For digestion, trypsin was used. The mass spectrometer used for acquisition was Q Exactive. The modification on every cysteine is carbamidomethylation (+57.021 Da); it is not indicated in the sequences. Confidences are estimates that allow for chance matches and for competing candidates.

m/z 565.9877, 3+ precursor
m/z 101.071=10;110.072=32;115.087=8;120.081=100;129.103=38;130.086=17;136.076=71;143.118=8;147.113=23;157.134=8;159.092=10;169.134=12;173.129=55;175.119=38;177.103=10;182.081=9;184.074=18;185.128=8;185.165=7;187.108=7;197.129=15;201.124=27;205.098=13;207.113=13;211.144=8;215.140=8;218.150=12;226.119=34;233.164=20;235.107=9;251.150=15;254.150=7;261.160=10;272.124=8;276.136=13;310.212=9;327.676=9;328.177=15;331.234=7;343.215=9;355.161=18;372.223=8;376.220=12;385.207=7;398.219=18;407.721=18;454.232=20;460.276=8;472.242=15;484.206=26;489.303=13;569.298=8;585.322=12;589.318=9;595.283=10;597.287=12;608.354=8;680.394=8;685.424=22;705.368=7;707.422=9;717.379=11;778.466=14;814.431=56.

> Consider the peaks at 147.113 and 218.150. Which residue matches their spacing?
Peak-to-peak difference 71.037; matches alanine (A), residue mass 71.037.

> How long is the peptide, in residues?
Residue count: 16.

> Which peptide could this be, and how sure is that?
TVEAAILALPQEELAK
Estimated confidence: near certain
Other candidates: none

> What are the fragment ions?
- 147.113: y1 +K
- 218.150: y2 +A
- 331.234: y3 +L
- 460.276: y4 +E
- 589.318: y5 +E
- 717.379: y6 +Q
- 814.431: y7 +P
- 407.721: y7^2
- 201.124: b2 +TV
- 472.242: b5 +EAA
- 585.322: b6 +I
- 129.103: y1-H2O
- 130.086: y1-NH3
- 454.232: b5-H2O
- 680.394: b7-H2O
- 173.129: a2
- 272.124: int(EAA)
- 355.161: int(PQE)
- 385.207: int(EAAI)
- 484.206: int(PQEE)
- 597.287: int(PQEEL)
- 101.071: Imm-Q

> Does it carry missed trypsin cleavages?
The peptide contains none.

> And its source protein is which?
glycine--tRNA ligase (NCU00405, Q7RYQ5), residues 507 to 522.